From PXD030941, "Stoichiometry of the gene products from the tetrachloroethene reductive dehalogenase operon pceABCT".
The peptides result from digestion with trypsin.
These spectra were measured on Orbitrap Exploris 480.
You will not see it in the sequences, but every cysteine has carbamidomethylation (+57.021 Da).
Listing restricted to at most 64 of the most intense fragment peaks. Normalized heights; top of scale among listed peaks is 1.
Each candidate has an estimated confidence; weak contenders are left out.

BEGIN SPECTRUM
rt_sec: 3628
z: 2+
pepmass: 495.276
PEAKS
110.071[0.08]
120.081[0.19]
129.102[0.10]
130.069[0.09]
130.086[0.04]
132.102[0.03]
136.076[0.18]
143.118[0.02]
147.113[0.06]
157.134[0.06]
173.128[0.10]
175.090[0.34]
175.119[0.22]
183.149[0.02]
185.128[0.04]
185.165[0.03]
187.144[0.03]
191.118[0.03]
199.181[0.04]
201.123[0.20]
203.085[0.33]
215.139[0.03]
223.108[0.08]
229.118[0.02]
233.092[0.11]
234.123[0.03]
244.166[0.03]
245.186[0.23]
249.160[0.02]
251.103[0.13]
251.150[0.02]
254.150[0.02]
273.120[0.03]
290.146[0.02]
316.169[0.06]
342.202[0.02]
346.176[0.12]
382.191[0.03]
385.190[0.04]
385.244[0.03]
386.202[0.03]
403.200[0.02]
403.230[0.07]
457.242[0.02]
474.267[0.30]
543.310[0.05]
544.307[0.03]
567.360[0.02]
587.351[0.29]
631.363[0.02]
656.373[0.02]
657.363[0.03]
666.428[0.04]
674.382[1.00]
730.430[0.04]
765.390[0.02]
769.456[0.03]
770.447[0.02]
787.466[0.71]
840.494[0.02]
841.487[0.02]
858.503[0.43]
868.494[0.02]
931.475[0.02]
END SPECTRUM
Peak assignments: 175.119 [y1]; 290.146 [y2]; 403.230 [y3]; 474.267 [y4]; 587.351 [y5]; 674.382 [y6]; 787.466 [y7]; 858.503 [y8]; 203.085 [b2]; 316.169 [b3]; 403.200 [b4]; 273.120 [y2-NH3]; 386.202 [y3-NH3]; 457.242 [y4-NH3]; 656.373 [y6-H2O]; 769.456 [y7-H2O]; 770.447 [y7-NH3]; 840.494 [y8-H2O]; 385.190 [b4-H2O]; 175.090 [a2]; 157.134 [AL-CO internal]; 173.128 [LS-CO internal]; 185.128 [AL internal]; 201.123 [LS internal]; 229.118 [ID internal]; 385.244 [ALSL internal]
Best hit: MALSLAIDR, probability 99%
Calculated mass: 988.5376 Da
Residues the ladder does not order: none